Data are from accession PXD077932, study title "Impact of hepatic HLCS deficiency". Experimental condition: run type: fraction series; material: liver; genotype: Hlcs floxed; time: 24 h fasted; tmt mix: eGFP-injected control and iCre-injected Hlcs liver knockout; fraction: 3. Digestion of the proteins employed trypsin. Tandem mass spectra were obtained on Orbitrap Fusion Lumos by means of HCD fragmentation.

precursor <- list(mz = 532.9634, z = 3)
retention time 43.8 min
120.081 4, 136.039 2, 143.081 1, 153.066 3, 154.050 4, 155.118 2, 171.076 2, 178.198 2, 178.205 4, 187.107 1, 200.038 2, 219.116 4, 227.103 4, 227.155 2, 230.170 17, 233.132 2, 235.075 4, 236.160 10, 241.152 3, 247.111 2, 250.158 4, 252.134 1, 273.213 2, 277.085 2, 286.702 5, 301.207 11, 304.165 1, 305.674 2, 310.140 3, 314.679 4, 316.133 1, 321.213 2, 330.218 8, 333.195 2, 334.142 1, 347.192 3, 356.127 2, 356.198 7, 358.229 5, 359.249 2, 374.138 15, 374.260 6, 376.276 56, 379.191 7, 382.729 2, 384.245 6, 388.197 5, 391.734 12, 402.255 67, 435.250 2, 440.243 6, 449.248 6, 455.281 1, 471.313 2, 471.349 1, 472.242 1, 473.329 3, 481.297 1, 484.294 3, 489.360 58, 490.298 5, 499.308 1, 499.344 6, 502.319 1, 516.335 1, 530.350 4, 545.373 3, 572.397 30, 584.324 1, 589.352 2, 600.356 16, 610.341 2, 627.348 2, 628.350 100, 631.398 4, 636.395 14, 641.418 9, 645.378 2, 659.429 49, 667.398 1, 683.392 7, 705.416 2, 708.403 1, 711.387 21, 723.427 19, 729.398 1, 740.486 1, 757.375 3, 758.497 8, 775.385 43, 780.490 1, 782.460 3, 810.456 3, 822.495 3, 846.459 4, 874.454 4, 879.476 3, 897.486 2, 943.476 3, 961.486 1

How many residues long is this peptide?
It contains 10 residues.

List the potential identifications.
(tmt)-ATPEM(ox)VSM(ox)LK(tmt) (0.99)

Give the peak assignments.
{"187.107": "internal-VS", "219.116": "internal-M(ox)V-CO", "227.103": "internal-PE", "230.170": "tag ion", "235.075": "internal-SM(ox)", "247.111": "internal-M(ox)V", "273.213": "a1", "277.085": "internal-EM(ox)", "301.207": "b1", "316.133": "internal-M(ox)VS-H2O", "334.142": "internal-M(ox)VS", "356.127": "internal-PEM(ox)-H2O", "359.249": "y1-NH3", "374.138": "internal-PEM(ox)", "374.260": "a2", "376.276": "y1", "384.245": "b2-H2O", "402.255": "b2", "471.313": "a3", "471.349": "y2-H2O", "481.297": "b3-H2O", "489.360": "y2", "499.308": "b3", "572.397": "y3-CH4SO", "600.356": "a4", "610.341": "b4-H2O", "628.350": "b4", "636.395": "y3", "659.429": "y4-CH4SO", "705.416": "y4-H2O", "711.387": "b5-CH4SO", "723.427": "y4", "757.375": "b5-H2O", "758.497": "y5-CH4SO", "775.385": "b5", "810.456": "b6-CH4SO", "822.495": "y5", "846.459": "a6", "874.454": "b6", "897.486": "b7-CH4SO", "943.476": "b7-H2O", "961.486": "b7"}

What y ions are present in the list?
y1, y2, y3, y4 and y5.

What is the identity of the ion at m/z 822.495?
It is y5 at m/z 822.495: the last 5 residues (VSMLK), charge 1+.